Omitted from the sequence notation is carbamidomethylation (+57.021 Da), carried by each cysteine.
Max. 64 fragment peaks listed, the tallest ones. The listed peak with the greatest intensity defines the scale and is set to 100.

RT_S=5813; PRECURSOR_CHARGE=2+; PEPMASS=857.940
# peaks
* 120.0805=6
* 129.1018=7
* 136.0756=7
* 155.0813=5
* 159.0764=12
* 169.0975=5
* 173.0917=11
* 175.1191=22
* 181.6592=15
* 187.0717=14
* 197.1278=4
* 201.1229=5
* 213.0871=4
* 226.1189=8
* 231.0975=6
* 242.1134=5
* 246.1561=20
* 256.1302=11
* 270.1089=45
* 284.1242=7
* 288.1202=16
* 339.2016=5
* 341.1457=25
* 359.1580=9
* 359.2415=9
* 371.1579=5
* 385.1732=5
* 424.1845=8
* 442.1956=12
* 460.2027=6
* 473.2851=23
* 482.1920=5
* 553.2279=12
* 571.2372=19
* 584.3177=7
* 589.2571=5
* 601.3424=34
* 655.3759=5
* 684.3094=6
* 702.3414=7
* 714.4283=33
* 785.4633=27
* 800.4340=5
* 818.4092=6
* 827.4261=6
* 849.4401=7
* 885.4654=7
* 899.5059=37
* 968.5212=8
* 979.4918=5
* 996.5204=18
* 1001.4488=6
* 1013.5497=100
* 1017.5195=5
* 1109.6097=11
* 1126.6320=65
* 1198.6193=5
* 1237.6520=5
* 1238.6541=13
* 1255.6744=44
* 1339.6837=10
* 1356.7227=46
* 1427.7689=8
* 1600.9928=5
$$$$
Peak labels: 155.0813 [internal AT-H2O], 159.0764 [a2], 173.0917 [internal AT], 175.1191 [y1], 187.0717 [b2], 213.0871 [internal TE-H2O], 231.0975 [internal TE], 246.1561 [y2], 270.1089 [b3-H2O], 288.1202 [b3], 341.1457 [b4-H2O], 359.1580 [b4], 359.2415 [y3], 442.1956 [b5-H2O], 460.2027 [b5], 473.2851 [y4], 571.2372 [b6-H2O], 584.3177 [y5-NH3], 601.3424 [y5], 702.3414 [b7], 714.4283 [y6], 785.4633 [y7], 800.4340 [y15++], 849.4401 [precursor-NH3++], 899.5059 [y8], 996.5204 [y9-NH3], 1001.4488 [b10], 1013.5497 [y9], 1109.6097 [y10-NH3], 1126.6320 [y10], 1237.6520 [y11-H2O], 1238.6541 [y11-NH3], 1255.6744 [y11], 1339.6837 [y12-NH3], 1356.7227 [y12], 1427.7689 [y13]
Suggested sequence: DATATELNNALQNLAR
Certainty: 0.99
Mods: none | Intensity explained: 80% | Bonds covered: 15 of 15 | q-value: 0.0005 | From protein: 6 kDa early secretory antigenic target (esxA, P9WNK7) | Position in protein: 59-74 | Species: Mycobacterium tuberculosis | Specificity: one end was not made by the enzyme | Stretches of unproven order: none

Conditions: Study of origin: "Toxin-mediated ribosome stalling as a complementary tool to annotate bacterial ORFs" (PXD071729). The sample is from Mycobacterium tuberculosis H37Rv. enzyme=trypsin. Acquisition was done on Orbitrap Eclipse.